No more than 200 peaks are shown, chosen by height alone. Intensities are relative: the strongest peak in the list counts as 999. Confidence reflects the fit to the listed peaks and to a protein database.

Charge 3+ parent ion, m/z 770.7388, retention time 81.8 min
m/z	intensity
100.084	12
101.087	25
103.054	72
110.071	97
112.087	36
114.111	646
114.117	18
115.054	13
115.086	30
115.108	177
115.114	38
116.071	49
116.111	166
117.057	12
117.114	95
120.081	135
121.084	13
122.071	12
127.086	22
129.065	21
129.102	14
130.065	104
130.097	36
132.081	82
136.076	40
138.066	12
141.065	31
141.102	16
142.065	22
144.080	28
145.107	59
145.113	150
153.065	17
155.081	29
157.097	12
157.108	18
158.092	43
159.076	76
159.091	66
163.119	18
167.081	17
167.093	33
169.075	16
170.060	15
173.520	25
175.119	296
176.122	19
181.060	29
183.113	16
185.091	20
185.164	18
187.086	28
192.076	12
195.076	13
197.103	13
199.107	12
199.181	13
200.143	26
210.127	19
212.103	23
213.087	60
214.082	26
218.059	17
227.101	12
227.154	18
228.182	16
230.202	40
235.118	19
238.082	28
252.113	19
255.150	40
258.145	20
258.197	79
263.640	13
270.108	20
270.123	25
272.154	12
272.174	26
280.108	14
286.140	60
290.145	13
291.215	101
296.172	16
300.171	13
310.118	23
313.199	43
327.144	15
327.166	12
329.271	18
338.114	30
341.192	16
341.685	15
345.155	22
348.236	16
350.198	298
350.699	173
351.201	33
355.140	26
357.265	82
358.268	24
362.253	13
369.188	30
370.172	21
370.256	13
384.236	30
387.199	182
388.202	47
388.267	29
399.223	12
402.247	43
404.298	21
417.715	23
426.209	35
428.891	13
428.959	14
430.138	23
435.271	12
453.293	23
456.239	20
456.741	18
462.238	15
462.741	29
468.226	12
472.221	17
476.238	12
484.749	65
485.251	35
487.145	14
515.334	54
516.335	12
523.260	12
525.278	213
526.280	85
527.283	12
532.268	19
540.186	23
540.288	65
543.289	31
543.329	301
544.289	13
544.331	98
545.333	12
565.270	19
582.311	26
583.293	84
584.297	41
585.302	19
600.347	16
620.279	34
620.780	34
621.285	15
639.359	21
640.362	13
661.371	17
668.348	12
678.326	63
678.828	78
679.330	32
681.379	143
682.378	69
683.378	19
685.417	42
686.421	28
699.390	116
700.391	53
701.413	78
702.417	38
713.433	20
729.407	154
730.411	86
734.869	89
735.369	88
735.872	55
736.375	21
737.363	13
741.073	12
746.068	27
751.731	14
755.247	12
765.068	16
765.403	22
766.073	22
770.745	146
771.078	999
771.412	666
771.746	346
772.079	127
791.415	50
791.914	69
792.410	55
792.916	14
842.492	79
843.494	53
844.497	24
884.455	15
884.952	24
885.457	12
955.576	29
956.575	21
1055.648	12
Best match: (itraq4)-LVE(cam)WIIVQC(cam)GPDVGRPDR - 90%
Mods: an iTRAQ 4-plex tag on the N-terminus, carbamidomethylation on E3 and carbamidomethylation on C9; Elemental formula: C99[13C]3H164N29[15N]O29S; Theoretical neutral mass: 2309.2072 Da; Precursor error: -5.5 ppm; Share of listed intensity explained: 56%; Cleavages seen: 13 of 17; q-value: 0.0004; Species: Homo sapiens; Precursor neutral mass: 2309.195 Da
Annotation:
175.119  y1
290.145  y2
387.199  y3
272.154  y4(2+)
699.390  y6
350.198  y6(2+)
456.239  y8(2+)
484.749  y9(2+)
678.326  y12(2+)
734.869  y13(2+)
791.415  y14(2+)
884.455  y15(2+)
258.197  b1
357.265  b2
543.329  b3
729.407  b4
842.492  b5
955.576  b6
157.108  y1-H2O
158.092  y1-NH3
369.188  y3-H2O
370.172  y3-NH3
263.640  y4-NH3(2+)
582.311  y5-H2O
583.293  y5-NH3
681.379  y6-H2O
341.192  y6-H2O(2+)
341.685  y6-NH3(2+)
476.238  y9-NH3(2+)
620.279  y11-NH3(2+)
230.202  a1
329.271  a2
515.334  a3
701.413  a4
765.068  parent-NH3(3+)
770.745  parent(3+)
127.086  internal GP-CO
129.102  internal VG-CO
155.081  internal GP
157.097  internal VG
185.091  internal PD-CO
213.087  internal PD
218.059  internal C(cam)G
258.145  internal VE(cam)-CO
270.108  internal GPD
272.174  internal WI-CO
286.140  internal VE(cam)
300.171  internal WI
313.199  internal VGR
426.209  internal GRPD
430.138  internal C(cam)GPD
472.221  internal VE(cam)W
525.278  internal PDVGR
585.302  internal VE(cam)WI
112.087  imm R-NH3
159.091  imm W
114.111  reporter ion
114.117  reporter ion
115.108  reporter ion
115.114  reporter ion
116.111  reporter ion
117.114  reporter ion
176.122  y1 iso1
350.699  y6(2+) iso1
351.201  y6(2+) iso2
358.268  b2 iso1
388.202  y3 iso1
456.741  y8(2+) iso1
485.251  y9(2+) iso1
516.335  a3 iso1
526.280  internal PDVGR iso1
527.283  internal PDVGR iso2
544.331  b3 iso1
545.333  b3 iso2
584.297  y5-NH3 iso1
620.780  y11-NH3(2+) iso1
621.285  y11-NH3(2+) iso2
678.828  y12(2+) iso1
679.330  y12(2+) iso2
682.378  y6-H2O iso1
683.378  y6-H2O iso2
700.391  y6 iso1
702.417  a4 iso1
730.411  b4 iso1
735.369  y13(2+) iso1
735.872  y13(2+) iso2
736.375  y13(2+) iso3
765.403  parent-NH3(3+) iso1
791.914  y14(2+) iso1
792.410  y14(2+) iso2
792.916  y14(2+) iso3
843.494  b5 iso1
844.497  b5 iso2
884.952  y15(2+) iso1
885.457  y15(2+) iso2
956.575  b6 iso1

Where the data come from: Taxon: Homo sapiens. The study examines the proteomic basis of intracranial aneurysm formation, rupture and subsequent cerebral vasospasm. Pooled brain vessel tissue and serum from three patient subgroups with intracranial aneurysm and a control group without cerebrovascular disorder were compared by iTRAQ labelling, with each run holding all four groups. The digesting enzyme was trypsin. Fragmentation was carried out by HCD, with LTQ Orbitrap as the instrument.